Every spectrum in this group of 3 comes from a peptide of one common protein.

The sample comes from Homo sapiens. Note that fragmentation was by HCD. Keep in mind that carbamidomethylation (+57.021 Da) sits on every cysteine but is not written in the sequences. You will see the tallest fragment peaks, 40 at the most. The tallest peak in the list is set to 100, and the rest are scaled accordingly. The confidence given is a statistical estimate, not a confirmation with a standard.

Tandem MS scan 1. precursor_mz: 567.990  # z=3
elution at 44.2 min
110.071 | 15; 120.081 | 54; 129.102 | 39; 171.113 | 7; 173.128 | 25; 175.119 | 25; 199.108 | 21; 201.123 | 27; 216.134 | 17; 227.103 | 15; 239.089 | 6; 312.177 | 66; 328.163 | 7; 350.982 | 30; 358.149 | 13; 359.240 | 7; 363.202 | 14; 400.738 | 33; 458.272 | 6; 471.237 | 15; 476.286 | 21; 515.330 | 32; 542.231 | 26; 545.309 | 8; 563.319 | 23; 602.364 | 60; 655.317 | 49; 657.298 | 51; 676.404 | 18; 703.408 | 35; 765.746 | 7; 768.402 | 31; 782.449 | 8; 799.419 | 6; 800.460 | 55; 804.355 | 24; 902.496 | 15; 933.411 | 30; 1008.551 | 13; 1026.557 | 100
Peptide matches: {"LSFSKLPEPTSGVIAR": "firm, 99%"}
Fragment ions:
120.081	imm(F)
171.113	internal PT-CO
173.128	a2
175.119	y1
199.108	internal PT
201.123	b2
216.134	internal SK
227.103	internal PE
359.240	y3
363.202	internal FSK
400.738	y8++
476.286	internal FSKL
515.330	y5
545.309	b5-H2O
563.319	b5
602.364	y6
676.404	b6
703.408	y7
782.449	y8-H2O
800.460	y8
902.496	b8
1008.551	y10-H2O
1026.557	y10

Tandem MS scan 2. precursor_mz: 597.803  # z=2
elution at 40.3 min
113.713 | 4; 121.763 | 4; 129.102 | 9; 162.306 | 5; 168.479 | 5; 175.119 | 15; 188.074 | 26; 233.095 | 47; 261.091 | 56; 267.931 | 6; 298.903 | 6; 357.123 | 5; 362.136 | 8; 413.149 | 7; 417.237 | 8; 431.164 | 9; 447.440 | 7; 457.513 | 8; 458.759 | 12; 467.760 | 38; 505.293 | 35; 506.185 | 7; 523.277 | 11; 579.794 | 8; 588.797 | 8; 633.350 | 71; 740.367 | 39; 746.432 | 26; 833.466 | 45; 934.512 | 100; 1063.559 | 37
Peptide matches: {"METSIQAMKR": "firm, 99%"}
Fragment ions:
175.119	y1
233.095	a2
261.091	b2
362.136	b3
417.237	y7++
431.164	b4-H2O
458.759	y8-H2O++
467.760	y8++
505.293	y4
523.277	y9-H2O++
588.797	precursor-H2O++
633.350	y5
746.432	y6
833.466	y7
934.512	y8
1063.559	y9

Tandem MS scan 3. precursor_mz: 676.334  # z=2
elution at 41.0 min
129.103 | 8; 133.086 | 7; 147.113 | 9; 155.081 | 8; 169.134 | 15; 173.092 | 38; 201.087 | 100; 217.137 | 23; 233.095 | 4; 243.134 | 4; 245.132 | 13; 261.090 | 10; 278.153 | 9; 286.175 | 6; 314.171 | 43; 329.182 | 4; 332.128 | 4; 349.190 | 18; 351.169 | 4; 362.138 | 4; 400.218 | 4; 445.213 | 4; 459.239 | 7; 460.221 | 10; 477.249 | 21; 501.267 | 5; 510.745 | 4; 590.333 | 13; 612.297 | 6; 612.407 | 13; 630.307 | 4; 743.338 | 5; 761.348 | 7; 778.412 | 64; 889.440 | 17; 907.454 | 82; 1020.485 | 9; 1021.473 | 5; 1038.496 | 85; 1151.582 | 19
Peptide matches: {"AEIMETSIQAMK": "firm, 99%"}
Fragment ions:
129.103	y1-H2O
147.113	y1
173.092	a2
201.087	b2
217.137	internal IM-CO
233.095	internal ME-CO
243.134	internal EI
245.132	internal IM
261.090	internal ME
278.153	y2
286.175	a3
314.171	b3
329.182	internal SIQ
349.190	y3
362.138	internal MET
400.218	internal SIQA
445.213	b4
459.239	y4-H2O
460.221	y4-NH3
477.249	y4
510.745	y9-H2O++
590.333	y5
778.412	y7
889.440	y8-H2O
907.454	y8
1020.485	y9-H2O
1021.473	y9-NH3
1038.496	y9
1151.582	y10

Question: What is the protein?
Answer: Thyroid peroxidase (TPO, P07202).

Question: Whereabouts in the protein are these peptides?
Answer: LSFSKLPEPTSGVIAR (74-89), AEIMETSIQAMK (91-102), METSIQAMKR (94-103).

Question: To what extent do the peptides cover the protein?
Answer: Coverage: 29 of 933 residues, 3%.